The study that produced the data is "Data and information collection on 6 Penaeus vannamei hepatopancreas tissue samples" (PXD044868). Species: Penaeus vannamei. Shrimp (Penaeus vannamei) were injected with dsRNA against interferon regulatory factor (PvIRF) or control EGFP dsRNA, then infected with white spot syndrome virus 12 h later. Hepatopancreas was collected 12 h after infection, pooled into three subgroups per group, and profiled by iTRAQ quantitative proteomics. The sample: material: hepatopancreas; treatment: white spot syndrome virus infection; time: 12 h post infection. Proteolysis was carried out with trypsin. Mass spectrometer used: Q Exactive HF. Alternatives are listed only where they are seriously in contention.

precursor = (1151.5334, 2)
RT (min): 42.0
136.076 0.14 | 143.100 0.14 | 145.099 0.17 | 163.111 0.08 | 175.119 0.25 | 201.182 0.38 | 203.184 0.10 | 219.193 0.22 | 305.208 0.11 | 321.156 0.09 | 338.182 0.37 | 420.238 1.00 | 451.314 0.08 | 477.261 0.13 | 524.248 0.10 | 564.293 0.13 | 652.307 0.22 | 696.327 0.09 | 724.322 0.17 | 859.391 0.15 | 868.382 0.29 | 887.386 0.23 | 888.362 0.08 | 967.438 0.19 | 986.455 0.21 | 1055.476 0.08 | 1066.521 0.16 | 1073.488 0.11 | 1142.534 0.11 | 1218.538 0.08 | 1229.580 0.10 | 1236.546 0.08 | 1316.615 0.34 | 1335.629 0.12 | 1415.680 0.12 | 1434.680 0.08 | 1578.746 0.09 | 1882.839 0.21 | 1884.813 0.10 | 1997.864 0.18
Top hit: [iTRAQ8plex]-DGSC[Carbamidomethyl]YVSYVVSEQGEYR [0.99]
PTMs: an iTRAQ 8-plex tag on the N-terminus and carbamidomethylation on C4
Molecular formula: C92[13C]7H148N25[15N]O35S
Calculated monoisotopic mass: 2301.0526 Da
Intensity explained: 77%
Bond coverage: 14 of 16
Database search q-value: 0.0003
Protein match: Putative filamin-A isoform X4 (C7M84_021889, A0A3R7Q393)
Residues: 563-579
Residues the ladder does not order: S11-E12, G14-E15
Assignments:
  420.238 b1
  338.182 y2
  1316.615 y11
  868.382 y7
  175.119 y1
  887.386 b5
  652.307 y5
  986.455 b6
  1882.839 y16
  967.438 y8
  724.322 b4
  1066.521 y9
  859.391 a5
  136.076 imm Y
  477.261 b2
  564.293 b3
  1335.629 b9
  1415.680 y12
  1073.488 b7
  1142.534 precursor-H2O++
  1229.580 y10
  524.248 y4
  696.327 a4
  321.156 y2-NH3
  1578.746 y13
  1218.538 b8-H2O
  1434.680 b10
  1055.476 b7-H2O
  1236.546 b8